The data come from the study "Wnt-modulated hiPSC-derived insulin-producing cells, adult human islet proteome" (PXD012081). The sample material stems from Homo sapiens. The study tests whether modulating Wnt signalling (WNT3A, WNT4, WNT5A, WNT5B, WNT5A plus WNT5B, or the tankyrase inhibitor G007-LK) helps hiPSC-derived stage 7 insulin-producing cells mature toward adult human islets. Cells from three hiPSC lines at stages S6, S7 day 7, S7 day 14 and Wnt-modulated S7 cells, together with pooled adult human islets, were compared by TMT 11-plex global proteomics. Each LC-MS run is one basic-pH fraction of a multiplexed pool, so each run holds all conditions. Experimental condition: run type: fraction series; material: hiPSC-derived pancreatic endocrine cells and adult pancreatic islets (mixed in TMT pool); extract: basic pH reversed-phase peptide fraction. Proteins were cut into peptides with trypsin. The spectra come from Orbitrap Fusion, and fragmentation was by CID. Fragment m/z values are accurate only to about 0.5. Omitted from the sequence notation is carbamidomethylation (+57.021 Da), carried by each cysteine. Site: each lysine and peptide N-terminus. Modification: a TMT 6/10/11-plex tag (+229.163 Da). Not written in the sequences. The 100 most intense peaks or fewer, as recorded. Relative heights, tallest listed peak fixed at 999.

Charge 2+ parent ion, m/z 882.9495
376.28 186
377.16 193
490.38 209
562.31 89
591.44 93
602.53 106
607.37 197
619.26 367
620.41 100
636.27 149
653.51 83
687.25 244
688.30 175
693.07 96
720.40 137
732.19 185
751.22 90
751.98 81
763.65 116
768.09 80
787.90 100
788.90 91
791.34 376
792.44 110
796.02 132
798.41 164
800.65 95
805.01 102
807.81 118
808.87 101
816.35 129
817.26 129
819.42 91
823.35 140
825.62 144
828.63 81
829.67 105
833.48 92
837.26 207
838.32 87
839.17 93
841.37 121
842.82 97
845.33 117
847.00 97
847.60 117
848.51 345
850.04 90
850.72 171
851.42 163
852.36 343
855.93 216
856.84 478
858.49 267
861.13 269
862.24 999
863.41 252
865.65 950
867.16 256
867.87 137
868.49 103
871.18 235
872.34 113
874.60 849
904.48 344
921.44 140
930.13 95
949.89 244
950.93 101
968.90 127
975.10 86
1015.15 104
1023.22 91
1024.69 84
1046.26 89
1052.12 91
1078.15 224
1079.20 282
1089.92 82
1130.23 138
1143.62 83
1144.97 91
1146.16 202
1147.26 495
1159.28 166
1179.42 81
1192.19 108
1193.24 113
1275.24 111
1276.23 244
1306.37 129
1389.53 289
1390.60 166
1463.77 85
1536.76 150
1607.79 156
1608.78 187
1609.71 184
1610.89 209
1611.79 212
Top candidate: FIEGCLENLGNNR
Reliability: probable, 90%
Mods: only the fixed ones | Chemical formula: C72[13C]4H122N21[15N]O24S | Theoretical neutral mass: 1763.8828 Da | Precursor mass error: +1.0 ppm | Explained intensity: 7% | Protein: Ubiquitin carboxyl-terminal hydrolase 34 (USP34, Q70CQ2) | Taxon: Homo sapiens | Order taken from the database: G4-L6, N8-R13
Fragment annotation: 377.16 [b1]; 490.38 [b2]; 619.26 [b3]; 620.41 [b3 M+1]; 687.25 [y6]; 816.35 [y7]